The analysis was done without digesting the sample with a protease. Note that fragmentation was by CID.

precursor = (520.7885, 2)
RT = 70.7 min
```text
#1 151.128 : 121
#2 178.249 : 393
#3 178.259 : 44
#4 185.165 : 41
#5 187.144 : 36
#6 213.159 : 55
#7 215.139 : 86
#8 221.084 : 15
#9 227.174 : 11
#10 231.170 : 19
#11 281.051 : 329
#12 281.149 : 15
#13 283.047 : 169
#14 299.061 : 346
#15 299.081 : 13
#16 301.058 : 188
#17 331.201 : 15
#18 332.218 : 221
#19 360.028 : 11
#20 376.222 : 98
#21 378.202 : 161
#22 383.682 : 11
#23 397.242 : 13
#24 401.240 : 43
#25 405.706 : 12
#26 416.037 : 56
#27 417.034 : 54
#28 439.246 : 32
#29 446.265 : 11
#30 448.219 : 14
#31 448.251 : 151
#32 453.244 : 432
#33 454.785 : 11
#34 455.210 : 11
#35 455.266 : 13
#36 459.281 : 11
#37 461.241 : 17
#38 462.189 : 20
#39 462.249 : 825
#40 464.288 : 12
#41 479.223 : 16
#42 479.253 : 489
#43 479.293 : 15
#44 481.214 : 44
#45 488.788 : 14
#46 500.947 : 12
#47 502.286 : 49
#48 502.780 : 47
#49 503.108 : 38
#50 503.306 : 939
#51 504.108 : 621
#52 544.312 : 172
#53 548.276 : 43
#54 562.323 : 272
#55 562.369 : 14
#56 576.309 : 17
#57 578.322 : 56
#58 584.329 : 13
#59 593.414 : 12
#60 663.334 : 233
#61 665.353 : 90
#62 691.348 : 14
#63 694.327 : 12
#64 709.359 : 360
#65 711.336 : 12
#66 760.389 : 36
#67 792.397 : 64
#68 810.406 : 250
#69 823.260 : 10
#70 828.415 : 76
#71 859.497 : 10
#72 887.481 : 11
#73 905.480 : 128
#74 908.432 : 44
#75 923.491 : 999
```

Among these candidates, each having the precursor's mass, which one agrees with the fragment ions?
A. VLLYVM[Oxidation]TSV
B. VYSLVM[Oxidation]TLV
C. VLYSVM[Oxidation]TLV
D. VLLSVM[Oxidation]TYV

VLYSVM[Oxidation]TLV, labeled C.

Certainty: firm
Fragment annotation: b8 (923.491), y4 (479.253), b6 (709.359), b5 (562.323), b7 (810.406), y3 (332.218), b5-H2O (544.312), b8-H2O (905.480), b3 (376.222), y6 (665.353), y7 (828.415), b7-H2O (792.397), y5 (578.322), b2 (213.159), a2 (185.165), y2 (231.170), y4-H2O (461.241), precursor-CH4SO++ (488.788), b6-H2O (691.348), b8-CH4SO (859.497)